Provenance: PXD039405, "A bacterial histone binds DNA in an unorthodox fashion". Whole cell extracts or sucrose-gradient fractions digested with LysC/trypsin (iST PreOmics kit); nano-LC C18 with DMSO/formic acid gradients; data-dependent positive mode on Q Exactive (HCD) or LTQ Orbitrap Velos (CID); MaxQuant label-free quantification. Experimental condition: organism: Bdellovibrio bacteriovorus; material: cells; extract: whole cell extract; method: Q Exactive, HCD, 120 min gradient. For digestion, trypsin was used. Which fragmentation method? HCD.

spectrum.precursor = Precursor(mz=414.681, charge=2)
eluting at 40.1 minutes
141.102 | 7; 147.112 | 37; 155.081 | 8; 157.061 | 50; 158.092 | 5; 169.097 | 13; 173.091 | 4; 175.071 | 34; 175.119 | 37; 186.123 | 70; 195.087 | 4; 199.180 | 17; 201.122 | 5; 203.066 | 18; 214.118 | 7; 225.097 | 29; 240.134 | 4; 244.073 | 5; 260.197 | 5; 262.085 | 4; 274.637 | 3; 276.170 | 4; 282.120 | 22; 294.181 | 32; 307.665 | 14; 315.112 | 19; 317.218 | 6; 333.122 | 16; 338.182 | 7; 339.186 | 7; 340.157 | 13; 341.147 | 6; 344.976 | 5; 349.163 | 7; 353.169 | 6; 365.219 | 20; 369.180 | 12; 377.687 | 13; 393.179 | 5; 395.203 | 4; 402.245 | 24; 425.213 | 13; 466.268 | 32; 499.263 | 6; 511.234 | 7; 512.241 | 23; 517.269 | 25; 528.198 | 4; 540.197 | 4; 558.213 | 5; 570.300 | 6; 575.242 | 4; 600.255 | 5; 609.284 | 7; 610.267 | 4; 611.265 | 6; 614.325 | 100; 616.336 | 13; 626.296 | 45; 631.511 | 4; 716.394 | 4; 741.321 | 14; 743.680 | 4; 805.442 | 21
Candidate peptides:
1) SDC[+57.0215]TAFK (prob. 99%)
Chemical formula: C34H53N9O13S
Explained intensity: 28%
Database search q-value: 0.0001
Measured neutral mass: 827.347 Da
Fragment annotation: y1 147.112; a2 175.071; b2 203.066; y2-H2O 276.170; y2 294.181; internal C[+57.0215]TA-H2O 315.112; internal C[+57.0215]TA 333.122; y3 365.219; y4 466.268; y5 626.296; y6 741.321